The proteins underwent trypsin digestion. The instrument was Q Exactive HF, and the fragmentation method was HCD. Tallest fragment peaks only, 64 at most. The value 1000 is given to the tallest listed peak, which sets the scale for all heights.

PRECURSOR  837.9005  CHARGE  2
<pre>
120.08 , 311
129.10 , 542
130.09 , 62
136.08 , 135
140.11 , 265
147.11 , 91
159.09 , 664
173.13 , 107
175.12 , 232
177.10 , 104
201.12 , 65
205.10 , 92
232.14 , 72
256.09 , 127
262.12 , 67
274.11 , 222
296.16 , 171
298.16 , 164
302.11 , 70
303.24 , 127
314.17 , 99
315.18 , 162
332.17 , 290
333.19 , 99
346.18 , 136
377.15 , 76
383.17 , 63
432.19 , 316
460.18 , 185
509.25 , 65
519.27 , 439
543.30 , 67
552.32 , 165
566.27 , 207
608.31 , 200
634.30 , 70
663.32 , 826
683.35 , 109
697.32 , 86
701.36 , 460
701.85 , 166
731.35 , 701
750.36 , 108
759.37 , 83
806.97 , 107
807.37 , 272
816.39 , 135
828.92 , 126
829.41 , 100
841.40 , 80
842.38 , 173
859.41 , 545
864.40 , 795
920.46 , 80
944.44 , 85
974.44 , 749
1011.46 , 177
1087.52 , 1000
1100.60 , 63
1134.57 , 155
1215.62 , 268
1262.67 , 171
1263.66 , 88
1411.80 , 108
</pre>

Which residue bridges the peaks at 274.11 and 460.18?
That is a gap of 186.07, so it matches tryptophan (W) (residue mass 186.08).

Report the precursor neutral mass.
In daltons, 1673.786, from (m/z − 1.00728) × 2.

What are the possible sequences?
ASDWKLDQPDWTGR
ID confidence: 99%

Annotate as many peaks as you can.
imm. W = 159.09, y1 = 175.12, y2 = 232.14, b3-18 = 256.09, b3 = 274.11, internal DW = 302.11, y3-18 = 315.18, y3 = 333.19, a4 = 432.19, b4 = 460.18, y4 = 519.27, y10^2 = 608.31, y5 = 634.30, b6-18 = 683.35, b6 = 701.36, y6 = 731.35, b7 = 816.39, y7-18 = 841.40, y7-17 = 842.38, y7 = 859.41, b8 = 944.44, y8 = 974.44, y9 = 1087.52, y10 = 1215.62

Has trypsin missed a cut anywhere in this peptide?
1, on the C-terminal side of K5.

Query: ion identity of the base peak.
The signal at m/z 1087.52 is annotated y9: the last 9 residues (LDQPDWTGR), charge 1+.

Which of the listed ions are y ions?
y1, y2, y3, y4, y5, y6, y7, y8, y9 and y10.

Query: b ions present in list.
b3, b4, b6, b7 and b8.